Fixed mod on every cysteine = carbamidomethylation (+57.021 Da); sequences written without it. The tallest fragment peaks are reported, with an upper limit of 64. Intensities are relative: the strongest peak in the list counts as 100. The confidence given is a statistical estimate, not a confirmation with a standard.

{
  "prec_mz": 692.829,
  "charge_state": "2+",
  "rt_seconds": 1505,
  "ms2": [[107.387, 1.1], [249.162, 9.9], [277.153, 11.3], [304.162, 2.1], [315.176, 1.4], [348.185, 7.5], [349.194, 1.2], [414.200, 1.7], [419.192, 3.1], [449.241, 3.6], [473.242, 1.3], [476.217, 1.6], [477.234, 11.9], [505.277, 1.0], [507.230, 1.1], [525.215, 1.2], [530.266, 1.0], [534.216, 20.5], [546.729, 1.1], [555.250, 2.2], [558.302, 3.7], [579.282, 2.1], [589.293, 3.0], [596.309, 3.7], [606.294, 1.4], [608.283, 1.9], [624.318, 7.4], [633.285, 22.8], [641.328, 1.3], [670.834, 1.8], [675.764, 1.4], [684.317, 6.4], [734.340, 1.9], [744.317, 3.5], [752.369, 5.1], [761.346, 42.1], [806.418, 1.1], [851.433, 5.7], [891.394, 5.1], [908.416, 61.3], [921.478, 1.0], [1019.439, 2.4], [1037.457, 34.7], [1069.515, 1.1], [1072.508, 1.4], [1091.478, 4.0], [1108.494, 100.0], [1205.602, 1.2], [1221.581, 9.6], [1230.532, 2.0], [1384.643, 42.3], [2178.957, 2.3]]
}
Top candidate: YLAEFQVDDER
Certainty: almost certain
Modifications: none; Formula: C61H89N15O22; Monoisotopic mass: 1383.6307 Da; Backbone bonds with an ion: 9 of 10; Precursor neutral mass: 1383.643 Da
Fragment matches: {"249.16": "a2", "277.15": "b2", "304.16": "y2", "419.19": "y3", "449.24": "a4", "476.22": "int AEFQ", "477.23": "b4", "534.22": "y4", "606.29": "b5-H2O", "633.29": "y5", "684.32": "precursor-NH3++", "744.32": "y6-NH3", "752.37": "b6", "761.35": "y6", "851.43": "b7", "891.39": "y7-NH3", "908.42": "y7", "1019.44": "y8-H2O", "1037.46": "y8", "1091.48": "y9-NH3", "1108.49": "y9", "1221.58": "y10", "1384.64": "precursor"}

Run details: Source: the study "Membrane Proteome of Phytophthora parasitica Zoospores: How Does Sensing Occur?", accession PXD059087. The biological source of the sample is Phytophthora nicotianae. Recorded for this sample: material: zoospore flagella membrane fraction; time: zoospore stage; medium: V8 liquid medium, then 2% water agar for 7 days, zoospores released in water; extract: membrane-enriched (Mem-PER), SDS-PAGE gel band in-gel tryptic digest. For digestion, trypsin was used. The instrument was timsTOF Pro.